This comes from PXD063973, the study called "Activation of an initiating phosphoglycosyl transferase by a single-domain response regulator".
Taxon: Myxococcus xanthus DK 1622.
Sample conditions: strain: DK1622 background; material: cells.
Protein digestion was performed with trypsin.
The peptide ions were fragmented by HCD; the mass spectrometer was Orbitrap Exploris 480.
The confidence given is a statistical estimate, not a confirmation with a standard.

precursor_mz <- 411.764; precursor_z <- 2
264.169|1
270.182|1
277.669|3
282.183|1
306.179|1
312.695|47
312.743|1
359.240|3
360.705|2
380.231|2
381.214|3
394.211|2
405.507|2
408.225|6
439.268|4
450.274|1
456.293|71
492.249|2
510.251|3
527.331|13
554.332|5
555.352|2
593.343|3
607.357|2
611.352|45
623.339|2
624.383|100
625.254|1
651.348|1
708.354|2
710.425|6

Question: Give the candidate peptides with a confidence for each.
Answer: VVPAPIAR (confident)

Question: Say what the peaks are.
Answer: 624.383 [y6], 456.293 [y4], 312.695 [y6^2], 527.331 [y5], 439.268 [y4-NH3], 359.240 [y3], 607.357 [y6-NH3], 264.169 [y5^2], 282.183 [API internal], 450.274 [PAPIA internal]

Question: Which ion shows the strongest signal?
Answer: The ion y6 accounts for m/z 624.383: the last 6 residues (PAPIAR), charge 1+.

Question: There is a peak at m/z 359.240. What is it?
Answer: The peak at m/z 359.240 is the ion y3, which here means the last 3 residues (IAR), charge 1+.

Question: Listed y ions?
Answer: y3, y4, y5 and y6.